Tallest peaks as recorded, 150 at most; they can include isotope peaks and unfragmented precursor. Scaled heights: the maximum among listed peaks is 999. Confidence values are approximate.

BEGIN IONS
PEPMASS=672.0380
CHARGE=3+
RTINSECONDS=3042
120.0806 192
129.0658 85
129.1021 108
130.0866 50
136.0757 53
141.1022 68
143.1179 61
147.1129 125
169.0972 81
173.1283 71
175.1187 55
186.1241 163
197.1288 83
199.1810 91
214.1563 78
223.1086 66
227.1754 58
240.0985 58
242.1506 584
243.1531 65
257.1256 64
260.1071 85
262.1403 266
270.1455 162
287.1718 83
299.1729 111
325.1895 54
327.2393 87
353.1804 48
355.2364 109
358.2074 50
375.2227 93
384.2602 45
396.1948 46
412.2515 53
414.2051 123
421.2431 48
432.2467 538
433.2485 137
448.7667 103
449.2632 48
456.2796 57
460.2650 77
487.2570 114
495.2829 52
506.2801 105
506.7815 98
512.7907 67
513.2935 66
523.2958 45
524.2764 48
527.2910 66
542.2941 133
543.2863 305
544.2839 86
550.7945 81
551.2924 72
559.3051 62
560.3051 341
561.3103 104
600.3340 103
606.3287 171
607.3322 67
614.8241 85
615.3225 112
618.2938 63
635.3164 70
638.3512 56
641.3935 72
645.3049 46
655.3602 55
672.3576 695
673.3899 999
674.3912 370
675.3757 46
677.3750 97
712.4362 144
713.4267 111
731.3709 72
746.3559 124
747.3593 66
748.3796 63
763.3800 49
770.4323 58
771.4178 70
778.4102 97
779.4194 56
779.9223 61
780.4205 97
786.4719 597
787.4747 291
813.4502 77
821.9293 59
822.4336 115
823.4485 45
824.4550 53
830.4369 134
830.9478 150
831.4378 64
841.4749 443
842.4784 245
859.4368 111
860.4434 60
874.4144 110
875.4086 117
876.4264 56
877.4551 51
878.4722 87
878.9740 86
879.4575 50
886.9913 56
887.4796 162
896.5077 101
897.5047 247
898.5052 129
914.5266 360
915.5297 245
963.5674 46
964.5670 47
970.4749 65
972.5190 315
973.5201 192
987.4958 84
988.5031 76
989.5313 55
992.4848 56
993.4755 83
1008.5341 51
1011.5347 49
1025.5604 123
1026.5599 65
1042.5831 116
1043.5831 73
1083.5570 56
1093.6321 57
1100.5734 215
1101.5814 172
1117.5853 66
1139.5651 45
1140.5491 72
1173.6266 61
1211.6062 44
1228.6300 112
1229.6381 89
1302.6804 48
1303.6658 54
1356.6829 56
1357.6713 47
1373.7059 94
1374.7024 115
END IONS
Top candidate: AGLLTK[+57.0215]AEMQQILQGLDK 90%
Modifications: carbamidomethylation on K6; Formula: C87H152N24O28S; Calculated monoisotopic mass: 2013.0929 Da; Precursor error: -0.3 ppm; Explained intensity: 56%; Bond coverage: 15 of 17; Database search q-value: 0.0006; Protein: Argininosuccinate lyase (Asl, Q91YI0); Position in protein: 52-69; Organism: Mus musculus; Observed mass: 2013.092 Da; Residues the ladder does not order: A1-G2
Ions assigned: y7 (786.47); b3 (242.15); y4 (432.25); b8 (841.47); y8 (914.53); y5 (560.31); b9 (972.52); y5-NH3 (543.29); y7 isotope (787.47); y2 (262.14); y8-NH3 (897.50); y8 isotope (915.53); b8 isotope (842.48); b10 (1100.57); b9 isotope (973.52); b10 isotope (1101.58); b7 (712.44); y4 isotope (433.25); y14 2+ (830.44); y5-H2O (542.29); y8-NH3 isotope (898.51); y1 (147.11); y9-NH3 (1025.56); y9 (1042.58); y12 isotope (1374.70); y14-NH3 2+ isotope (822.43); b11 (1228.63); b11 2+ isotope (615.32); int. LQG (299.17); b4 (355.24); y1-H2O (129.10); y5 isotope (561.31); y8-H2O 2+ (448.77); y8-H2O (896.51); y13 2+ isotope (780.42); y12 (1373.71); y3 (375.22); int. LL-CO (199.18); b11 isotope (1229.64); a4 (327.24); y15-NH3 2+ (878.47); y15-NH3 2+ isotope (878.97); int. MQ (260.11); b11 2+ (614.82); b2 (129.07); int. TK[+57.0215] (287.17); b10 2+ (550.79); a3 (214.16); y9 isotope (1043.58); b6 (641.39); b10 2+ isotope (551.29); y13-NH3 2+ (771.42); y9-H2O 2+ (512.79); y9-H2O 2+ isotope (513.29); y9-NH3 isotope (1026.56); b3 isotope (243.15); int. QQ (257.13); y13 2+ (779.92); y10 (1173.63); y14-NH3 2+ (821.93); int. LL (227.18); b5 (456.28); y12-NH3 (1356.68); y15 2+ (886.99); b10-NH3 (1083.56); b8-NH3 (824.46); y1-NH3 (130.09); int. TK[+57.0215]A (358.21); y11 (1302.68); b8 2+ (421.24); b11-NH3 (1211.61)

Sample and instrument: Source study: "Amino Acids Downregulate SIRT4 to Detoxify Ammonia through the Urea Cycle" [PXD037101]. Organism: Mus musculus. The study asks how amino acids regulate ammonia removal and shows that SIRT4 removes lysine carbamylation from ornithine transcarbamylase (OTC K307) to inactivate it. These two runs are carbamyl-lysine-enriched peptide analyses of mouse liver, used to screen for carbamylated proteins. Recorded for this sample: material: liver; extract: carbamyl-lysine peptide immunoenrichment. Proteolysis was carried out with trypsin. Precursors were fragmented using HCD; instrument: Orbitrap Fusion Lumos.